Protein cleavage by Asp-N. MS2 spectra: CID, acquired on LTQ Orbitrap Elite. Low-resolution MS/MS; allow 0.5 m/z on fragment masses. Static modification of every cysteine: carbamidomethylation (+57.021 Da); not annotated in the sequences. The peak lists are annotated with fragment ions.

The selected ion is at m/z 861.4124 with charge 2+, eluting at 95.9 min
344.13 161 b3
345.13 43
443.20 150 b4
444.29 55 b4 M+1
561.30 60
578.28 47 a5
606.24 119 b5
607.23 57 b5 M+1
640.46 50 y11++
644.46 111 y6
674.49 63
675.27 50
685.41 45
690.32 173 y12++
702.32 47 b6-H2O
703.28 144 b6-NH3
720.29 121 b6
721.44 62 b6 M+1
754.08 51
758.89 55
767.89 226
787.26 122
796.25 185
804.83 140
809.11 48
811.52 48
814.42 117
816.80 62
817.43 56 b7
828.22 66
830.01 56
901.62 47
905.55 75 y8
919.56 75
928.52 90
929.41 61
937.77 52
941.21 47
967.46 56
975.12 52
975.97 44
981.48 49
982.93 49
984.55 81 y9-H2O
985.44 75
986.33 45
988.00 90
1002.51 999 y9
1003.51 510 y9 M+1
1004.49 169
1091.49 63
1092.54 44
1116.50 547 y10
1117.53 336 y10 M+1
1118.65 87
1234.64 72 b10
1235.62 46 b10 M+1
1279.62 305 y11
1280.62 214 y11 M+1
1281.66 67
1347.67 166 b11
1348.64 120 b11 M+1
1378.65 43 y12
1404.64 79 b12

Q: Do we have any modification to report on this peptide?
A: Negative.

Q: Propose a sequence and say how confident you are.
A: DDIVYNPTCRLGEGI (confidence 99%)